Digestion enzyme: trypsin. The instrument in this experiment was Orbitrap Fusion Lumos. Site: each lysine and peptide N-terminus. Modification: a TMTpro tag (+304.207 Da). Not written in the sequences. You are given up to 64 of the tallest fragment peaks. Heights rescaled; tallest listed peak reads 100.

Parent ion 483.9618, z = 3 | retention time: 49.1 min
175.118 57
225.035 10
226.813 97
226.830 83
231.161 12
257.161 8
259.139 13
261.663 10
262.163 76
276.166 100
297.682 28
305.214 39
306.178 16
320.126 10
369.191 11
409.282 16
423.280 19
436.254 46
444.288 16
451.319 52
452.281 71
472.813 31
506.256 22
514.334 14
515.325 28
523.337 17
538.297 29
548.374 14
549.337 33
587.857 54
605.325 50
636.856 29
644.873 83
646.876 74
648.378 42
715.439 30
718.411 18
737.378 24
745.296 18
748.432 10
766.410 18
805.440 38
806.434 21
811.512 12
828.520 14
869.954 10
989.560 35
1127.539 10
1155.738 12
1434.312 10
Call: RAISIVTETR (confidence 99%)
Error: +0.0 ppm
Intensity explained: 36%
Backbone bonds with an ion: 8 of 9
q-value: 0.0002
Stretches of unproven order: A2-I3
Ions assigned:
175.118  y1+
231.161  b1++
259.139  y2-NH3+
276.166  y2+
305.214  cleaved tag
423.280  b5++
472.813  b6++
506.256  y4+
515.325  b2-NH3+
523.337  b7++
587.857  b8++
605.325  y5+
715.439  b4-NH3+
718.411  y6+
805.440  y7+
828.520  b5-NH3+
989.560  y9+